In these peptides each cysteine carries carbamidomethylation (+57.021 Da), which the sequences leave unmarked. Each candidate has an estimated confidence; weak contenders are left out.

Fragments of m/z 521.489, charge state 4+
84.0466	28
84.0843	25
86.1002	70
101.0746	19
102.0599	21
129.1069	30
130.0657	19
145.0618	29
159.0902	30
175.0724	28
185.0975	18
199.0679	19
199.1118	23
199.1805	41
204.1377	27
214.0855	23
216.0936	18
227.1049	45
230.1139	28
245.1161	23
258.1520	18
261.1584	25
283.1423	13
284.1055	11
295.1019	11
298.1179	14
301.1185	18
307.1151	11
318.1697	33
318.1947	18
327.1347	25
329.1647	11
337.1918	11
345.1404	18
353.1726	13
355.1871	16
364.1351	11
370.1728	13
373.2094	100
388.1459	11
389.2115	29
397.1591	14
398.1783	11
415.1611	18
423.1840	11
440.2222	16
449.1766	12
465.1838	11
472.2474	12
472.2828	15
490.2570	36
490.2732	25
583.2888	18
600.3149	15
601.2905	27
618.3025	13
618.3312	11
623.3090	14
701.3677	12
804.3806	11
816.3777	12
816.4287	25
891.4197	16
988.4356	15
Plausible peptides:
  SSSGSSGGATTNTPSWQTAGGGK (confidence 0.90)
Matched intensity: 23%
Backbone bonds with an ion: 7 of 22
Precursor neutral mass: 2081.927 Da
Ion assignments:
84.0466	28 [none]
84.0843	25 [none]
86.1002	70 [none]
101.0746	19 [none]
102.0599	21 [none]
129.1069	30 [none]
130.0657	19 [none]
145.0618	29 [none]
159.0902	30 [immonium W]
175.0724	28 [b2]
185.0975	18 [none]
199.0679	19 [none]
199.1118	23 [none]
199.1805	41 [none]
204.1377	27 [y2]
214.0855	23 [none]
216.0936	18 [none]
227.1049	45 [none]
230.1139	28 [internal-GAT]
245.1161	23 [none]
258.1520	18 [none]
261.1584	25 [y3]
283.1423	13 [none]
284.1055	11 [none]
295.1019	11 [none]
298.1179	14 [none]
301.1185	18 [b4-H2O]
307.1151	11 [none]
318.1697	33 [none]
318.1947	18 [none]
327.1347	25 [none]
329.1647	11 [none]
337.1918	11 [none]
345.1404	18 [none]
353.1726	13 [none]
355.1871	16 [none]
364.1351	11 [none]
370.1728	13 [none]
373.2094	100 [none]
388.1459	11 [b5-H2O]
389.2115	29 [y5]
397.1591	14 [none]
398.1783	11 [none]
415.1611	18 [none]
423.1840	11 [none]
440.2222	16 [none]
449.1766	12 [none]
465.1838	11 [none]
472.2474	12 [y6-H2O]
472.2828	15 [none]
490.2570	36 [y6]
490.2732	25 [none]
583.2888	18 [none]
600.3149	15 [y7-H2O]
601.2905	27 [y7-NH3]
618.3025	13 [none]
618.3312	11 [y7]
623.3090	14 [none]
701.3677	12 [none]
804.3806	11 [none]
816.3777	12 [none]
816.4287	25 [none]
891.4197	16 [y9]
988.4356	15 [none]

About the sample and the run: Conditions of this sample: organism: Helicobacter pylori. The proteins had been digested by trypsin.